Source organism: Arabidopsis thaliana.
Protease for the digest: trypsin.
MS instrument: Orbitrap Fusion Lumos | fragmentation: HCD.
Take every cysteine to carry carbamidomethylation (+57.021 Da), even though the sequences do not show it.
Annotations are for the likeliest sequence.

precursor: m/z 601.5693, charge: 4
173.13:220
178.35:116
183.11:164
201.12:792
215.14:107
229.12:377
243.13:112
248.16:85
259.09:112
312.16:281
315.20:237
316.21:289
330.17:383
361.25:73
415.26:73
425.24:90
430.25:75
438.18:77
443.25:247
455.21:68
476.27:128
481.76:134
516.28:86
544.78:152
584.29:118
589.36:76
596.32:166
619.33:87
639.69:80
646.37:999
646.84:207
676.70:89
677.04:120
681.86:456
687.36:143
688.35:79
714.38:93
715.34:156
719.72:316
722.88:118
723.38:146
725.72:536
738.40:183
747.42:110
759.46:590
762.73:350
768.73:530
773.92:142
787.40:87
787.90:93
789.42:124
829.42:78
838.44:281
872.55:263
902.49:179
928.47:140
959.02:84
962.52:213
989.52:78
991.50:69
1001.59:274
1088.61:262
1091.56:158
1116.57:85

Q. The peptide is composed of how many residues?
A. 21 residues in total.

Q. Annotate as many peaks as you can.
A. y3 +TIK = 361.25 | y5 +EE = 619.33 | y6 +K = 747.42 | y8 +SQ = 962.52 | y8 2+ = 481.76 | y9 +E = 1091.56 | y12 2+ +ASL = 681.86 | y13 2+ +L = 738.40 | y14 2+ +A = 773.92 | y14 3+ = 516.28 | y15 2+ +E = 838.44 | y16 2+ +K = 902.49 | y17 3+ +L = 639.69 | y19 3+ +EE = 725.72 | y20 3+ +E = 768.73 | b2 +VE = 229.12 | b8 = 928.47 | a2 = 201.12 | a3 = 330.17 | int TI = 215.14 | int EL = 243.13 | int EE = 259.09

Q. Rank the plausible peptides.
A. VEEELKEALASLESQKEETIK
Probability: 0.99
Likely also present: LSELLGIEVTK, charge 2, m/z 601.36; its peaks: y2 = 248.16 | b4 = 443.25 | y4 = 476.27 | y5 = 589.36 | y7 = 759.46 | y8 = 872.55 | y9 = 1001.59